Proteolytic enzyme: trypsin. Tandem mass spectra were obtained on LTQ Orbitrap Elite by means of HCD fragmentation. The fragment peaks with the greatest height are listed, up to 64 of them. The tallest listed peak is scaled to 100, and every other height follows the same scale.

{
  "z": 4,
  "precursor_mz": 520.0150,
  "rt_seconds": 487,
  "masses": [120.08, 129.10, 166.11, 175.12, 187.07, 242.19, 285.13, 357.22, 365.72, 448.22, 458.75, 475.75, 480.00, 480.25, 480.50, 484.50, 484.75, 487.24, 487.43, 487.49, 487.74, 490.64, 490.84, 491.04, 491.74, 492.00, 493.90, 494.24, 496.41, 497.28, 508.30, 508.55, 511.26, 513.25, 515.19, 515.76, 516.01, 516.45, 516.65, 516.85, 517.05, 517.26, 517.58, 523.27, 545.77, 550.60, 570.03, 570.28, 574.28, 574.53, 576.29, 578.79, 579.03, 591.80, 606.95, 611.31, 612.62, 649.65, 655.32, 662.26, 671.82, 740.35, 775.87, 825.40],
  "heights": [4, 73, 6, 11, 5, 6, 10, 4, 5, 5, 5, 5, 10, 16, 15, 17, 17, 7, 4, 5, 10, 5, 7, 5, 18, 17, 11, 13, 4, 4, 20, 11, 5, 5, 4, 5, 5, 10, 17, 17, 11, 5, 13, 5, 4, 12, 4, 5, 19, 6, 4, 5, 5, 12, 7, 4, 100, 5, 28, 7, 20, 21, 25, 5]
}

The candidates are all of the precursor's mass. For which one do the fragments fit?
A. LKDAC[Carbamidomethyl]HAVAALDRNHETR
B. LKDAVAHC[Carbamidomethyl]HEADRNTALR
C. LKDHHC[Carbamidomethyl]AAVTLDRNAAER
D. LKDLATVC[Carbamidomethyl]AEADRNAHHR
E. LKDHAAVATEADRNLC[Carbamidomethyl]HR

Option B. b and y ion matches: 10 for A, 17 for B, 7 for C, 6 for D and 8 for E.

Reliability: 99%
Annotation:
* 175.12 = y1
* 365.72 = y6++
* 458.75 = y8++
* 523.27 = y9++
* 591.80 = y10++
* 671.82 = y11++
* 740.35 = y12++
* 493.90 = y12+++
* 775.87 = y13++
* 517.58 = y13+++
* 825.40 = y14++
* 550.60 = y14+++
* 574.28 = y15+++
* 612.62 = y16+++
* 655.32 = y17+++
* 491.74 = y17++++
* 242.19 = b2
* 357.22 = b3
* 515.76 = parent-NH3++++
* 187.07 = DA internal
* 492.00 = y17++++ isotope
* 494.24 = y12+++ isotope
* 516.01 = parent-NH3++++ isotope